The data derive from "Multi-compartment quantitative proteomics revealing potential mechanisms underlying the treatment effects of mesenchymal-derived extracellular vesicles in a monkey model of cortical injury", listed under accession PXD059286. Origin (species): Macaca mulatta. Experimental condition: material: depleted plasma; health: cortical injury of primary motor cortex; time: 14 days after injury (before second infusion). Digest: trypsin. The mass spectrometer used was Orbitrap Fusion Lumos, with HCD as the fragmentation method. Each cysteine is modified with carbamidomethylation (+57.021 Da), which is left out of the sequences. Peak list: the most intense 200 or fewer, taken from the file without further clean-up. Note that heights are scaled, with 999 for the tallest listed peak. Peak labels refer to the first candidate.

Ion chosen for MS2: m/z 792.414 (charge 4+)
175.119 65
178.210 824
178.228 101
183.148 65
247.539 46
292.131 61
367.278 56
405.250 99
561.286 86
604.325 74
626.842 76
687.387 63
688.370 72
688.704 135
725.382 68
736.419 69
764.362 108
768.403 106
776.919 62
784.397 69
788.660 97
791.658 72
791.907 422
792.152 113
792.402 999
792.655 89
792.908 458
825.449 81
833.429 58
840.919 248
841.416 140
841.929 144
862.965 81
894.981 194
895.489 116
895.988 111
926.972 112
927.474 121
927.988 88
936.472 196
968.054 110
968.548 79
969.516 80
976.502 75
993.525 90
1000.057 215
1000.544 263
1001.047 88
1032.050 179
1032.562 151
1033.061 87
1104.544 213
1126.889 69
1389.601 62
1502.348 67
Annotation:
ion	m/z
y1	175.119
int. GFS	292.131
b3	405.250
y18^3	688.370
y18^3 iso1	688.704
y13^2	768.403
y20^3	784.397
y16-CH4SO^2	894.981
y16-CH4SO^2 iso1	895.489
y16-CH4SO^2 iso2	895.988
y16^2	926.972
y16^2 iso1	927.474
b8	976.502
y18-CH4SO^2	1000.057
y18^2	1032.050
b9	1104.544
Possible sequences: {"KIYPTVNCQPLGM[Oxidation]ISLM[Oxidation]KRPPGFSPFR": "90%"}
Bond coverage: 7 of 26; Source protein: Cystatin kininogen-type domain-containing protein (KNG1, G7MK69); Location: 363-389; Taxon: Macaca mulatta; Stretches of unproven order: K1-Y3, P4-N7, P10-L11, G12-I14, S15-F26